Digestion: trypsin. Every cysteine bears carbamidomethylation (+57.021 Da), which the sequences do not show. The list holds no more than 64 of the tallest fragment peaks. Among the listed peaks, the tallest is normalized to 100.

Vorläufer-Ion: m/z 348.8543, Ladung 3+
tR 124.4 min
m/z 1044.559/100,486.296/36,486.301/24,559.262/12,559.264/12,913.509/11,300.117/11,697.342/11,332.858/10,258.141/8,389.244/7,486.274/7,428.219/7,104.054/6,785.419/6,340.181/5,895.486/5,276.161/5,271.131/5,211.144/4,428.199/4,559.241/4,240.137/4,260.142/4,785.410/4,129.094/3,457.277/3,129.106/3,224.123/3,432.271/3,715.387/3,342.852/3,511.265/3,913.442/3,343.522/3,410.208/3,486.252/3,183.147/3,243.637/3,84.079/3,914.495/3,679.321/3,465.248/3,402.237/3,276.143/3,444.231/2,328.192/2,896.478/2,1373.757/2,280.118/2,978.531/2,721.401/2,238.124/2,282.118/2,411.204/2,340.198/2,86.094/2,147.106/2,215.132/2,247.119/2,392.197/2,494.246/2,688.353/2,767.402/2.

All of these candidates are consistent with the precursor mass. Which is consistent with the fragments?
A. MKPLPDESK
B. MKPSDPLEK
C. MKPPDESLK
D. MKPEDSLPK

Option B: MKPSDPLEK. b and y ions matched: 4 for A, 9 for B, 4 for C and 5 for D.

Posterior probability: 99%
Fragment ions: 1044.559 = prec, 486.296 = y(4), 559.262 = b(5), 913.509 = y(8), 300.117 = int PSD, 258.141 = y(2)-H2O, 389.244 = y(3), 428.219 = int KPSD, 104.054 = M immonium, 895.486 = y(8)-H2O, 276.161 = y(2), 271.131 = b(5)-H2O²⁺, 260.142 = b(2), 785.410 = y(7), 129.106 = y(1)-H2O, 342.852 = prec-H2O³⁺, 84.079 = K-NH3 immonium, 444.231 = b(4), 896.478 = y(8)-NH3, 86.094 = L/I immonium, 688.353 = y(6), 767.402 = y(7)-H2O